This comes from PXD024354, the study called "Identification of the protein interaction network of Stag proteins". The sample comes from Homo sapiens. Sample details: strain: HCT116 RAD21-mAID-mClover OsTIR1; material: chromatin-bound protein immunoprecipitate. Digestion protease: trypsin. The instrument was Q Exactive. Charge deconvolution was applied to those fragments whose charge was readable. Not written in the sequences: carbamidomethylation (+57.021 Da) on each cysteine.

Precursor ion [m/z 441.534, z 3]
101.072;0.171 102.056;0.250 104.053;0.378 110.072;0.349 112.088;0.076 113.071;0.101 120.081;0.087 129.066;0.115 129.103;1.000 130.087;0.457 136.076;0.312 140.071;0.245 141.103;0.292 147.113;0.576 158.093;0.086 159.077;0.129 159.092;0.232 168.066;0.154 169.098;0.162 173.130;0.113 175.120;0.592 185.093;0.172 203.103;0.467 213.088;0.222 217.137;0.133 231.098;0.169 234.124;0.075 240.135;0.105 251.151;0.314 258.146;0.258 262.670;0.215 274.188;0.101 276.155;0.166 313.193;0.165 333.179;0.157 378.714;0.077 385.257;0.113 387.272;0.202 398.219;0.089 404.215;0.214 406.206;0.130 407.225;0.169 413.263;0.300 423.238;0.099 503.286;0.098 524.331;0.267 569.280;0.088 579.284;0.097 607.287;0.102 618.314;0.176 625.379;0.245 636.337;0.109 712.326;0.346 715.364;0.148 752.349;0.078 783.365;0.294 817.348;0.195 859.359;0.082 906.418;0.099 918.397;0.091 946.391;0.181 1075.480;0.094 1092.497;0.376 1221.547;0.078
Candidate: TEWSREEEEK
ID confidence: confident, 99%
Molecular formula: C55H83N15O23
Explained intensity: 35%
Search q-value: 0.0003
Protein match: Cell division cycle 5-like protein (CDC5L, Q99459)
Species: Homo sapiens
Peaks accounted for:
129.103,y1-H2O
147.113,y1
203.103,y3++
130.087,y1-NH3
1092.497,y8
258.146,y2-H2O
102.056,imm E
159.092,imm W
213.088,b2-H2O
231.098,b2
276.155,y2
906.418,y7
1075.480,y8-NH3
918.397,b7
1221.547,y9
112.088,imm R-NH3